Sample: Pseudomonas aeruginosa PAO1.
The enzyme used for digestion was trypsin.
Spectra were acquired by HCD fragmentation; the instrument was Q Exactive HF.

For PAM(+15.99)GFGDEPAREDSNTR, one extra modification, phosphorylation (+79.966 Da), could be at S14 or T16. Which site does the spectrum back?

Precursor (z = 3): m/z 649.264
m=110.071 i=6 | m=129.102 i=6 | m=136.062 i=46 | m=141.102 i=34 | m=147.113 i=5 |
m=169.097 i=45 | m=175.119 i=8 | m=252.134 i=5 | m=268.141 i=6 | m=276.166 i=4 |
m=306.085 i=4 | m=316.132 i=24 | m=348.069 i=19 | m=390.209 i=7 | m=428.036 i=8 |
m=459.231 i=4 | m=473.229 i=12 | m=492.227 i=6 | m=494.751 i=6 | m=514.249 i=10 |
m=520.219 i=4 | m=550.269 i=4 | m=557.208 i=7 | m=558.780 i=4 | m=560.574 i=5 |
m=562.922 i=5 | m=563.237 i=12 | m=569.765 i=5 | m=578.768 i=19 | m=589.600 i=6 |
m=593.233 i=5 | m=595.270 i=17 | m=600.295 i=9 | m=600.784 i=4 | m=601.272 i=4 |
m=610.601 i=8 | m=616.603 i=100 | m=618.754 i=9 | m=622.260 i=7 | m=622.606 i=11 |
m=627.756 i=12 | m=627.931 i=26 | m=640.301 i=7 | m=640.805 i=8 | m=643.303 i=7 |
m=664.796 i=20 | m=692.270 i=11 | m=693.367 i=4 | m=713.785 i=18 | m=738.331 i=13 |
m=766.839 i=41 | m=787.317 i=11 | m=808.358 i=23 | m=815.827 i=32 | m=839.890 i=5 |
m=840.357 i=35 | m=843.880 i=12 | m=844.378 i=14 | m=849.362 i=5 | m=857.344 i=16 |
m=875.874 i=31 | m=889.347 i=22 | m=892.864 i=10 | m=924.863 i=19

Ion(s) y2 at 276.166 and y3 at 390.209: match for S14, no match for T16. The modification is located at S14, i.e. PAM(+15.99)GFGDEPAREDS(+79.97)NTR.

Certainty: secure, 98%
Fragment annotation: 141.102 (a2), 169.097 (b2), 175.119 (y1), 252.134 (b3-CH4SO), 276.166 (y2), 316.132 (b3), 390.209 (y3), 459.231 (y4-H3PO4), 492.227 (a5), 514.249 (y9-H3PO4(2+)), 520.219 (b5), 557.208 (y4), 563.237 (y9(2+)), 578.768 (y10-H3PO4(2+)), 593.233 (y15(3+)), 616.603 (p-H3PO4(3+)), 618.754 (y10-H2O(2+)), 627.756 (y10(2+)), 627.931 (p-CH4SO(3+)), 664.796 (y12-H3PO4(2+)), 692.270 (b7), 713.785 (y12(2+)), 738.331 (y13-H3PO4(2+)), 766.839 (y14-H3PO4(2+)), 787.317 (y13(2+)), 815.827 (y14(2+)), 840.357 (y15-H3PO4(2+)), 857.344 (y15-CH4SO(2+)), 875.874 (y16-H3PO4(2+)), 889.347 (y15(2+)), 892.864 (y16-CH4SO(2+)), 924.863 (y16(2+))